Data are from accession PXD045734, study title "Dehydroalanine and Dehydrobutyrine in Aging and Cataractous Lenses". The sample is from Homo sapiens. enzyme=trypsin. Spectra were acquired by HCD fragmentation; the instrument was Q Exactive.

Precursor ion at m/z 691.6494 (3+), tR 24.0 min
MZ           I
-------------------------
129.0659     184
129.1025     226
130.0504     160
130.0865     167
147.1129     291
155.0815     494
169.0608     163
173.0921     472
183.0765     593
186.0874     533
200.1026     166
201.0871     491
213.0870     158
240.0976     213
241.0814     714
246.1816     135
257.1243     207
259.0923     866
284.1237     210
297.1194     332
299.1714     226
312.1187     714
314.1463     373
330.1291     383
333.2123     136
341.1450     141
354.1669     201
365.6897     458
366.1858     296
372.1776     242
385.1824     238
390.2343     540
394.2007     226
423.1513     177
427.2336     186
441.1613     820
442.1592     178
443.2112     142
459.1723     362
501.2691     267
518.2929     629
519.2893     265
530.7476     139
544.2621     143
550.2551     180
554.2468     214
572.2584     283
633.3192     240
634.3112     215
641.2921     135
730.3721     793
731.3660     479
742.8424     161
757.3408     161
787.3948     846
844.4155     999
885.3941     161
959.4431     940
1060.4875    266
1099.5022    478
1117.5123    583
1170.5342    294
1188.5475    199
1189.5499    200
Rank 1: EAEELGQQAGTN[Deamidated]GGPDQGSVK, probability 99%
PTMs: deamidation on N12 | Explained intensity: 86% | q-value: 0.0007 | Source protein: Gap junction alpha-8 protein (GJA8, P48165) | Taxon: Homo sapiens
Explained peaks:
147.1129 → y1+
246.1816 → y2+
333.2123 → y3+
390.2343 → y4+
518.2929 → y5+
633.3192 → y6+
730.3721 → y7+
365.6897 → y7++
787.3948 → y8+
394.2007 → y8++
844.4155 → y9+
959.4431 → y10+
1060.4875 → y11+
530.7476 → y11++
1117.5123 → y12+
1188.5475 → y13+
201.0871 → b2+
330.1291 → b3+
459.1723 → b4+
572.2584 → b5+
757.3408 → b7+
885.3941 → b8+
129.1025 → y1-H2O+
130.0865 → y1-NH3+
501.2691 → y5-NH3+
1099.5022 → y12-H2O+
550.2551 → y12-H2O++
1170.5342 → y13-H2O+
183.0765 → b2-H2O+
312.1187 → b3-H2O+
441.1613 → b4-H2O+
554.2468 → b5-H2O+
173.0921 → a2+
544.2621 → a5+
129.0659 → AG internal
155.0815 → GP internal
186.0874 → GQ internal
200.1026 → QA internal
213.0870 → PD internal
241.0814 → EE-H2O internal
257.1243 → QQ internal
259.0923 → EE internal
299.1714 → LGQ internal
314.1463 → GQQ internal
341.1450 → PDQ internal
354.1669 → EEL-H2O internal
372.1776 → EEL internal
385.1824 → GQQA internal
443.2112 → AEEL internal
1189.5499 → y13+ M+1